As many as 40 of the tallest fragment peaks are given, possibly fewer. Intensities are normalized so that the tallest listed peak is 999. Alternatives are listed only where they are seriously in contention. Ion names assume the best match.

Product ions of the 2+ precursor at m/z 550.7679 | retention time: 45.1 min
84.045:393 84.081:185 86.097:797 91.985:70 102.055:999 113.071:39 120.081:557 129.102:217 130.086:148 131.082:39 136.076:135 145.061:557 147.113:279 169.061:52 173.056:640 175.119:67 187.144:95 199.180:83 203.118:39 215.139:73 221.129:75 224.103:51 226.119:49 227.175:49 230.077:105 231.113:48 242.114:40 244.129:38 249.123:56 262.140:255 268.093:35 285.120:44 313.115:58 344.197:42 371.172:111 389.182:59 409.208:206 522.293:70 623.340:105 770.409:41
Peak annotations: 147.113 (y1 +K), 262.140 (y2 +D), 409.208 (y3 +F), 522.293 (y4 +L), 623.340 (y5 +T), 770.409 (y6 +F), 173.056 (b1 +(carb)-E), 230.077 (b2 +G), 129.102 (y1-H2O), 130.086 (y1-NH3), 244.129 (y2-H2O), 313.115 (b3-H2O), 145.061 (a1), 187.144 (internal TL-CO), 215.139 (internal TL), 221.129 (internal TF-CO), 231.113 (internal TF-H2O), 249.123 (internal TF), 84.045 (immonium E-H2O), 84.081 (immonium K-NH3), 86.097 (immonium L/I), 102.055 (immonium E), 120.081 (immonium F)
Proposed sequence: (carb)-EGTFTLFDK
Match confidence: 85%
Alternatives: none found
Formula: C50H73N11O17
Explained intensity: 86%
Order not fixed by the main ion series: none

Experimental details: Protease: trypsin. MS instrument: Q Exactive | fragmentation: HCD.